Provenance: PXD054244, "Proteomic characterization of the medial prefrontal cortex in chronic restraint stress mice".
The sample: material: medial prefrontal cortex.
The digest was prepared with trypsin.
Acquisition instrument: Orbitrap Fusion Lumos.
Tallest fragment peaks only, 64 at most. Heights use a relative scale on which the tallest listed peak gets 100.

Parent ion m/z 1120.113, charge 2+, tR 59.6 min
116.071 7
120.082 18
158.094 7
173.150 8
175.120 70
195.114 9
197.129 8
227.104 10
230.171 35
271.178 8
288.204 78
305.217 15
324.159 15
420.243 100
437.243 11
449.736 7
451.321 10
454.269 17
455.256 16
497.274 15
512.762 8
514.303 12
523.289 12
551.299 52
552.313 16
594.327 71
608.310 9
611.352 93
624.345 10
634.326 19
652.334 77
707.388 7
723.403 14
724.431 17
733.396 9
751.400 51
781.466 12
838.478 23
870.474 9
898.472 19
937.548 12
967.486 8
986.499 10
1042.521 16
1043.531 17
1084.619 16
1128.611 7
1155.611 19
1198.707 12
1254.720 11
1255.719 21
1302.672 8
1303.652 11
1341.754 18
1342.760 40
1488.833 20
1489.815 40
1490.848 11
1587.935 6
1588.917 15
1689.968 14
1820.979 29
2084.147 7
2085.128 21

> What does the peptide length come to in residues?
It has 18 residues.

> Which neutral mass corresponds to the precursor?
Take the m/z, subtract 1.00728, multiply what remains by 2, and you get 2238.211 Da.

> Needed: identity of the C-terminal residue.
That is arginine (R).

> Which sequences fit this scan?
- [TMTpro]-DMTVFSGLFVGGLPPELR	0.99

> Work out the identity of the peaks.
F immonium 120.082, y1-NH3 158.094, y1 175.120, int. PP 195.114, int. PE 227.104, y2-NH3 271.178, y2 288.204, cleaved tag 305.217, int. PPE 324.159, b1 420.243, int. LPPE 437.243, y4-NH3 497.274, y4 514.303, a2 523.289, y5-NH3 594.327, y5 611.352, a3 624.345, b3-H2O 634.326, b3 652.334, a4 723.403, y6 724.431, b4-H2O 733.396, b4 751.400, y7 781.466, y8 838.478, a5 870.474, b5 898.472, y9 937.548, b6-H2O 967.486, b7 1042.521, b7 13C 1043.531, y10 1084.619, b8 1155.611, y12 1254.720, b9 1302.672, y13 1341.754, y14 1488.833

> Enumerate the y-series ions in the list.
y1, y2, y4, y5, y6, y7, y8, y9, y10, y12, y13 and y14.

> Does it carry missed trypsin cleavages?
No site was missed.

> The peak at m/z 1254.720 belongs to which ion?
The ion observed at m/z 1254.720 is y12. It represents the last 12 residues (GLFVGGLPPELR), charge 1+.

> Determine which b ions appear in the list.
b1, b3, b4, b5, b7, b8 and b9.